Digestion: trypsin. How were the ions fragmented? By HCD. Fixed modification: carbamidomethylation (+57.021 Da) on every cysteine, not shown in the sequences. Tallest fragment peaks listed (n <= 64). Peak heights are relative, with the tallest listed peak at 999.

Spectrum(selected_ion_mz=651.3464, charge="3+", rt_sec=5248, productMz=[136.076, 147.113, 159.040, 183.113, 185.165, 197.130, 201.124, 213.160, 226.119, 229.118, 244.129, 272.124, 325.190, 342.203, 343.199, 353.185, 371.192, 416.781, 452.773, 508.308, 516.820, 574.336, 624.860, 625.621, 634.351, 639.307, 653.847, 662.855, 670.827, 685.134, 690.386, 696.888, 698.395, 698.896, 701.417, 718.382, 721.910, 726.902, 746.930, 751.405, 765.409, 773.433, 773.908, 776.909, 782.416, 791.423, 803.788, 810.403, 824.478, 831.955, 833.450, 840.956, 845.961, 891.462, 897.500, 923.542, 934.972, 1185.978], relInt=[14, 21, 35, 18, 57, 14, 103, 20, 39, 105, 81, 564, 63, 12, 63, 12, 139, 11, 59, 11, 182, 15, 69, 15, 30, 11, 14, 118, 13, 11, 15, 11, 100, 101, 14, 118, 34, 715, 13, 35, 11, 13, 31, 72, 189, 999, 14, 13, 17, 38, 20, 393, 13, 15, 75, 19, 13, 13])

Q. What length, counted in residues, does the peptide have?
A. It contains 16 residues.

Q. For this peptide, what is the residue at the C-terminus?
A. K (lysine).

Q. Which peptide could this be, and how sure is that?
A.
  (carb)-DLVEGFTDAEIRRFIK 99%

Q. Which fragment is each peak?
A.
147.113,y1
416.781,y6(2+)
516.820,y8(2+)
574.336,y9(2+)
624.860,y10(2+)
698.395,y11(2+)
726.902,y12(2+)
791.423,y13(2+)
840.956,y14(2+)
897.500,y15(2+)
159.040,b1
272.124,b2
371.192,b3
508.308,y8-NH3(2+)
718.382,y12-NH3(2+)
782.416,y13-H2O(2+)
831.955,y14-H2O(2+)
353.185,b3-H2O
244.129,a2
343.199,a3
185.165,internal-LV-CO
201.124,internal-VE-CO
213.160,internal-LV
229.118,internal-VE
342.203,internal-LVE
698.896,y11(2+) M+1

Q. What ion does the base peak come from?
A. m/z 791.423 represents y13(2+), namely the last 13 residues (EGFTDAEIRRFIK), charge 2+.

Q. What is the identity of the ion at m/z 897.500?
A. The signal at m/z 897.500 corresponds to y15(2+), namely the last 15 residues (LVEGFTDAEIRRFIK), charge 2+.